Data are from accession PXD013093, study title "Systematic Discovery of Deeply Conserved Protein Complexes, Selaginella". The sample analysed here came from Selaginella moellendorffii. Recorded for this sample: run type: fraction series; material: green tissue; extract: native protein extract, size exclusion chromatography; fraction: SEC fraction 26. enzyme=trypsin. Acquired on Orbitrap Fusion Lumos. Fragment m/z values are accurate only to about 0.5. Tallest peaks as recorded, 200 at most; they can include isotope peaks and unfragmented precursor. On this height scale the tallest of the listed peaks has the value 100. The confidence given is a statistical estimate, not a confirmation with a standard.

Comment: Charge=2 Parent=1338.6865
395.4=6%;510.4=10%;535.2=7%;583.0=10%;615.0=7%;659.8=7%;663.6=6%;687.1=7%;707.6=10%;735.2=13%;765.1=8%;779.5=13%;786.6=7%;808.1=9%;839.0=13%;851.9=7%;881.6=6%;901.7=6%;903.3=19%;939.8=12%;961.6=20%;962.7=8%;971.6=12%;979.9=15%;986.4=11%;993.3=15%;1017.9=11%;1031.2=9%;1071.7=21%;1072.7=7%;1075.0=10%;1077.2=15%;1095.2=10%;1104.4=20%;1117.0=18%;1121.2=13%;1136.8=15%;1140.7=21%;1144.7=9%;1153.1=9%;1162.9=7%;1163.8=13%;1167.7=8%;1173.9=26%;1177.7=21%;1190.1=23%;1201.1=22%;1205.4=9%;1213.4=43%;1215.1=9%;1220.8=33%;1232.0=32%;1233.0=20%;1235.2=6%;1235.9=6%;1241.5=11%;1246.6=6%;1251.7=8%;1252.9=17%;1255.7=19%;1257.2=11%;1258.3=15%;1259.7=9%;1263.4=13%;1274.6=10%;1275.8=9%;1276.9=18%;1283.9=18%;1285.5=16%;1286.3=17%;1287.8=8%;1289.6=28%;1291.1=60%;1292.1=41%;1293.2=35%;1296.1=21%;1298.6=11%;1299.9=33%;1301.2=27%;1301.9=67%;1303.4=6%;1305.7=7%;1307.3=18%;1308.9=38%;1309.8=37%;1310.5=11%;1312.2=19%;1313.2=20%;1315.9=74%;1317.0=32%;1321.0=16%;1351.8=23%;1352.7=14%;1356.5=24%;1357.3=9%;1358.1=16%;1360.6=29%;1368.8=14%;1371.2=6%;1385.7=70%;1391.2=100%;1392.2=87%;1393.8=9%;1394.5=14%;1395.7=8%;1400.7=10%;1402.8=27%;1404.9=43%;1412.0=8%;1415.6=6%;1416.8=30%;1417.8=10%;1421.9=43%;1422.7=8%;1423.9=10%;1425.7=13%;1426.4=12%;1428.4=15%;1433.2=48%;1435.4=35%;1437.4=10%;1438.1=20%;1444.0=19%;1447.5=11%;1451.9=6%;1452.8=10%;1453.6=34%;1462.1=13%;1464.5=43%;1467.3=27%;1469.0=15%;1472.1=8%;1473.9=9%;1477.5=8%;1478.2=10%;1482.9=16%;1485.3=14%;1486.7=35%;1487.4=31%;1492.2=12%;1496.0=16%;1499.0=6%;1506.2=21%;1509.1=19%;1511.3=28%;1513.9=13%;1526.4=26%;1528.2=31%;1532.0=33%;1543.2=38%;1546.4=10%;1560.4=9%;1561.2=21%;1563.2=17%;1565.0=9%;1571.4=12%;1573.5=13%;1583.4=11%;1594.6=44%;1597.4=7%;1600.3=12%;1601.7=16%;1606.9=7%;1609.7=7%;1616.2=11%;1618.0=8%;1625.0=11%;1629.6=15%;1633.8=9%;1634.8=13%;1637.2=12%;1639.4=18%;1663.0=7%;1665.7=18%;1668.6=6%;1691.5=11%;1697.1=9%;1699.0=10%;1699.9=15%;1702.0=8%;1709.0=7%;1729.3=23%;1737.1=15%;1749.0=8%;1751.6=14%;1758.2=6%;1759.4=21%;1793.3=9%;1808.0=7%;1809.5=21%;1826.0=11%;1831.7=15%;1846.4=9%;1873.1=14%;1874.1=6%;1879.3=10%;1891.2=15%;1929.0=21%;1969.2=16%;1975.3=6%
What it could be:
  VHTVLISTQHDETVTNDQIAADLR: highly likely, 90%
Elemental formula: C113H186N34O41
Calculated mass: 2675.3515 Da
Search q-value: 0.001
Neutral mass: 2675.358 Da
Stretches of unproven order: V1-H2, T3-I6, S7-T8, Q9-E12, T13-N16, Q18-R24
Explained peaks: b6 = 663.6, y7 = 786.6, y8 = 901.7, b9-H2O = 961.6, y22^2 = 1220.8, b12 = 1360.6, y16-H2O = 1808.0, y16 = 1826.0